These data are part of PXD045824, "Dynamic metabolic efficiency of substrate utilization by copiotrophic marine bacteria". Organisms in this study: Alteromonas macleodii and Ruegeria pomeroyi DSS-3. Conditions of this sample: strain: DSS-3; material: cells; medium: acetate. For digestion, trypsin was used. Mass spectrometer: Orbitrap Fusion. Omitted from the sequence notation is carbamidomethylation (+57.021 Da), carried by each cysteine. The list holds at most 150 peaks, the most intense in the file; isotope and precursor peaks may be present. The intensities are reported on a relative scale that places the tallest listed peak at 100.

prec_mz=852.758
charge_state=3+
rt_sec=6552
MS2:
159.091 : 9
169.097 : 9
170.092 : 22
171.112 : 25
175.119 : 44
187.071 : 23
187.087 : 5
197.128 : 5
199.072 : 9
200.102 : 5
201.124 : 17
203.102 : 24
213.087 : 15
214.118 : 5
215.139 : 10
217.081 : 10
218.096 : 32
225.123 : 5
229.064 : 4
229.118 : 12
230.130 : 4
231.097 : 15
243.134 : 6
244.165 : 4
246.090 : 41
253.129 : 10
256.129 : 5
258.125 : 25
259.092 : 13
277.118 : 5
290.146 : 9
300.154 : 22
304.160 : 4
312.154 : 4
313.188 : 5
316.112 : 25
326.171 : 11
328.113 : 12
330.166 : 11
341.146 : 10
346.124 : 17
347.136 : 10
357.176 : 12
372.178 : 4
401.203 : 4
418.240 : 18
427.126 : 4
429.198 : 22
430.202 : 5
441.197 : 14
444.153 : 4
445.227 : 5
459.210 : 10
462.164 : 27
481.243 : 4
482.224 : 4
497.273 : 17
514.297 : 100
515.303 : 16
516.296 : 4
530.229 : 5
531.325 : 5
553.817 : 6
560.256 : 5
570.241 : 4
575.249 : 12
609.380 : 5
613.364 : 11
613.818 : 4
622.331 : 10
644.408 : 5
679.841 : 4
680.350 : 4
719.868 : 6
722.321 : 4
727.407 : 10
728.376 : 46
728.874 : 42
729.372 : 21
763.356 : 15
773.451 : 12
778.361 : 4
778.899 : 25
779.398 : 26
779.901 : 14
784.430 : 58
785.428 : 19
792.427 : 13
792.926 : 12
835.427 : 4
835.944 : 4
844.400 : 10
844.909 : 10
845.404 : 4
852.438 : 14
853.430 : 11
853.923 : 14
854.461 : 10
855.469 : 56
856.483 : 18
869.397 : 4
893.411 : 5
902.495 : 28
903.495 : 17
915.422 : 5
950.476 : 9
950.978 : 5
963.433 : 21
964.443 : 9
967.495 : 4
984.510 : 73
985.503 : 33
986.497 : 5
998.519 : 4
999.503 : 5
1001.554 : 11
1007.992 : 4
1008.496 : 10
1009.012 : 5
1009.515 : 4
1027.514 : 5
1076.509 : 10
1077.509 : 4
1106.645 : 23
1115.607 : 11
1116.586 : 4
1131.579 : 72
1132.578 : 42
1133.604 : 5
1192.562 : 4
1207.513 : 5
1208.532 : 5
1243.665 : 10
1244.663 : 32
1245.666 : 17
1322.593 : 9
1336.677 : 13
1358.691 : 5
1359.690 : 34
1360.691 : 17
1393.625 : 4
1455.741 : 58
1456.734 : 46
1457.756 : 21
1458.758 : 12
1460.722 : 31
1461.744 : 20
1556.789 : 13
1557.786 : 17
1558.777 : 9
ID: LGEELDTEITPDQNVEELIKDR
Certainty: secure, 99%
Calculated monoisotopic mass: 2555.2603 Da | Explained intensity: 37% | Cleavages seen: 18 of 21 | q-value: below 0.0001 | Species: Ruegeria pomeroyi | Measured neutral mass: 2555.252 Da | Order taken from the database: L1-G2, T7-I9
Assigned peaks: b2 = 171.11, y1 = 175.12, y2 = 290.15, b3 = 300.15, internal-LDT-H2O = 312.15, internal-GEE = 316.11, internal-DTE-H2O = 328.11, internal-LDT = 330.17, internal-PDQ = 341.15, internal-DTE = 346.12, internal-EEL = 372.18, a4 = 401.20, y3 = 418.24, b4 = 429.20, b4 M+1 = 430.20, internal-TEIT = 445.23, internal-ELDT = 459.21, y4-NH3 = 514.30, y4-NH3 M+1 = 515.30, y4 = 531.33, y10-NH3 2+ = 613.82, y10 2+ = 622.33, y5 = 644.41, y11 2+ = 679.84, y12-NH3 2+ = 719.87, y12 2+ = 728.38, y12 2+ M+1 = 728.87, y12 2+ M+2 = 729.37, y6 = 773.45, y13 2+ = 778.90, y13 2+ M+1 = 779.40, y13 2+ M+2 = 779.90, y7 = 902.50, y7 M+1 = 903.50, y16 2+ = 950.48, y16 2+ M+1 = 950.98, y8 = 1001.55, y17 2+ = 1007.99, y9 = 1115.61, y10 = 1243.67, y11 = 1358.69, y12 = 1455.74, y12 M+1 = 1456.73, y13 = 1556.79, y13 M+1 = 1557.79, y13 M+2 = 1558.78
Looks chimeric with: QALADMIAEGVSDETR/2 at m/z 853.41, with b2 = 200.10, b3 = 313.19, y7 = 763.36, y9 = 963.43, y12 = 1322.59, y13 = 1393.63